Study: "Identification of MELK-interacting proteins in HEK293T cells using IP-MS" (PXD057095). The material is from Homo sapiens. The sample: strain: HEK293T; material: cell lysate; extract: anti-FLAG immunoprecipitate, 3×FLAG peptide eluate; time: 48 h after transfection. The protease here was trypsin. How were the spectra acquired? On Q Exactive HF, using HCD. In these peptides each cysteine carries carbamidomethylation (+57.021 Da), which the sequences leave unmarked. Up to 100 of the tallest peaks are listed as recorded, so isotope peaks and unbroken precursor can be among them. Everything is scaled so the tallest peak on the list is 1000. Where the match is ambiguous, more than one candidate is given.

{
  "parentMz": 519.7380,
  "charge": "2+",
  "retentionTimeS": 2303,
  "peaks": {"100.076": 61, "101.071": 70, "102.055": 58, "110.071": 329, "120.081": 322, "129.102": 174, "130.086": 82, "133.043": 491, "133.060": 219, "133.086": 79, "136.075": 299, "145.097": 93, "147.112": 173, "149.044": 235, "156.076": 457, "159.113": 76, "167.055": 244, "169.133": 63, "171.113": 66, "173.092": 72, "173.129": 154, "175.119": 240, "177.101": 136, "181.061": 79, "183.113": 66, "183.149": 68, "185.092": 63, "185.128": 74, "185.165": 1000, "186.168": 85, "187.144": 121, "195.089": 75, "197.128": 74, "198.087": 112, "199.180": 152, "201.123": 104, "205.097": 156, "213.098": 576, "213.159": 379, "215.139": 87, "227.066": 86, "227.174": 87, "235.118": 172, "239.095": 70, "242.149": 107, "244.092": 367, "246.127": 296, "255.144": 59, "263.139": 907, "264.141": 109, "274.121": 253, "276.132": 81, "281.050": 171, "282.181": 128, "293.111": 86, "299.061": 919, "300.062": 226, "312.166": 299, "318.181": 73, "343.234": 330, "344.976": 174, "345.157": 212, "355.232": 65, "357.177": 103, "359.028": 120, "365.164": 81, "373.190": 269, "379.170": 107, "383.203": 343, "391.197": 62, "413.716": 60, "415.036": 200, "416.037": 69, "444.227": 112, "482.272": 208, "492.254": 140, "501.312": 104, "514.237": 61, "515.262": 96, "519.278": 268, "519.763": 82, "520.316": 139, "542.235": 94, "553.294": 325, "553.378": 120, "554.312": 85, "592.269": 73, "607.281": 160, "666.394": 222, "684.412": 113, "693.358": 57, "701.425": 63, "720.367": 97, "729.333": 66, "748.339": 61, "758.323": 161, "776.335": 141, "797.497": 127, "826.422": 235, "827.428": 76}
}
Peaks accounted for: 263.139 (y2+ +PF), 379.170 (b4+), 542.235 (b5+ +Y), 345.157 (b6++ +F), 776.335 (b7+ +S), 758.323 (b7-H2O+), 514.237 (a5+), 748.339 (a7+), 110.071 (immonium H), 120.081 (immonium F), 136.075 (immonium Y), 264.141 (y2+ iso1)
Peptide candidates: {"GSPHYFSPF": "65%"}
Precursor neutral mass: 1037.461 Da